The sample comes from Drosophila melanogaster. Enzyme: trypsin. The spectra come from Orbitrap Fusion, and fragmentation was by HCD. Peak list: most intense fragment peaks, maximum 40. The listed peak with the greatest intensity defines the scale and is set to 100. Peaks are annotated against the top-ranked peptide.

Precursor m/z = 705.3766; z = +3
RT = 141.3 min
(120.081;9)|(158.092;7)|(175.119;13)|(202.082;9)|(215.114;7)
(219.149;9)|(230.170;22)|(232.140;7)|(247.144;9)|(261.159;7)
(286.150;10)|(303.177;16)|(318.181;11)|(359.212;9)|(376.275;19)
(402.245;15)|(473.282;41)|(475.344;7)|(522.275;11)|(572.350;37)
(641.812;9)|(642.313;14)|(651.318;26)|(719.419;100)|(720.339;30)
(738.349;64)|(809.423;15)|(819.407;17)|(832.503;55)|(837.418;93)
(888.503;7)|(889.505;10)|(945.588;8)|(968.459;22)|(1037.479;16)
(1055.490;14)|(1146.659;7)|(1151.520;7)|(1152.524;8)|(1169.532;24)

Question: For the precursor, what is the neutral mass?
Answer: Evaluating 3 × (m/z − 1.00728) gives 2113.108 Da.

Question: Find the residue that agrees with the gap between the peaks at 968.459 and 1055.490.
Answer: Spacing 87.031 -> serine (S), residue mass 87.032.

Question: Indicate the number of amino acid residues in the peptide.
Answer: The peptide has 17 residues.

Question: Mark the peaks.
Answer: y1 +R (175.119), y2 +G (232.140), y3 +A (303.177), y4 +V (402.245), y5 +A (473.282), y6 +V (572.350), y7 +F (719.419), y8 +I (832.503), y9 +L (945.588), y11 +SN (1146.659), b1 +(+229.16)-E (359.212), b2 +Y (522.275), b3 +E (651.318), b4 +S (738.349), b5 +V (837.418), b6 +M (968.459), b7 +S (1055.490), b8 +N (1169.532), y1-NH3 (158.092), y2-NH3 (215.114), y3-NH3 (286.150), b4-H2O (720.339), b5-H2O (819.407), b7-H2O (1037.479), b8-H2O (1151.520), a5 (809.423), int(SN) (202.082), int(FV-CO) (219.149), int(FV) (247.144), int(IF) (261.159), int(FVA) (318.181), Imm-F (120.081), intact tag (230.170), b8-H2O 13C (1152.524)

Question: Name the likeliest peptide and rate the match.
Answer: (+229.16)-EYESVMSNLIFVAVAGR, 99%

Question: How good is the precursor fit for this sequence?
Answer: The theoretical value, m/z 705.3766, yields a relative error of 0.0 ppm.

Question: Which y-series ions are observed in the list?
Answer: y1, y2, y3, y4, y5, y6, y7, y8, y9 and y11.

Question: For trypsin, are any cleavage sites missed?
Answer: Count: 0.

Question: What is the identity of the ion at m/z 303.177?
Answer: At m/z 303.177: y3, corresponding to the last 3 residues (AGR), charge 1+.